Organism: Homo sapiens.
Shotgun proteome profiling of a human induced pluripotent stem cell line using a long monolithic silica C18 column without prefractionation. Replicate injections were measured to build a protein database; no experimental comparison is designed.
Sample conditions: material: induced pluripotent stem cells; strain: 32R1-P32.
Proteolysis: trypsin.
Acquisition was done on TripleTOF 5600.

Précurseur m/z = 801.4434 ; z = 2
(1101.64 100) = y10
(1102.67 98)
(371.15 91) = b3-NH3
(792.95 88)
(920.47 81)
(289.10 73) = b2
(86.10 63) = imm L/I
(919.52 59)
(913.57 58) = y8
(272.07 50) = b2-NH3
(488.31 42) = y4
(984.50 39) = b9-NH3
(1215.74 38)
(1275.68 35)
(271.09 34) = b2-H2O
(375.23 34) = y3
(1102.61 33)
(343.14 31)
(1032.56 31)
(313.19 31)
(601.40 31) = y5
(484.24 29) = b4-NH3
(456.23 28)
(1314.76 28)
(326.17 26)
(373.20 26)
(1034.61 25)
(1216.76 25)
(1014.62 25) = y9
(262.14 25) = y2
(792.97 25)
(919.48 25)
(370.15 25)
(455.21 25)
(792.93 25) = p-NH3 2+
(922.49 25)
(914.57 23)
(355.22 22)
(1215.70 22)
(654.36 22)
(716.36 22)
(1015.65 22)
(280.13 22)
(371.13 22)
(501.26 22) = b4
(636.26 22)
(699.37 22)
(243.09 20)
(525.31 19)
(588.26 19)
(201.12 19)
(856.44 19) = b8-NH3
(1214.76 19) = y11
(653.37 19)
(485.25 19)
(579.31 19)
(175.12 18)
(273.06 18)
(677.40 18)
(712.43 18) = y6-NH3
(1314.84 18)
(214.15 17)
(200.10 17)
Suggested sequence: QC[+57.0215]VLSTLAQLLLDK
Estimated confidence: fairly high
Calculated mass: 1600.8858 Da
Explained intensity: 39%
Protein match: Midasin (MDN1, Q9NU22)
Taxon: Homo sapiens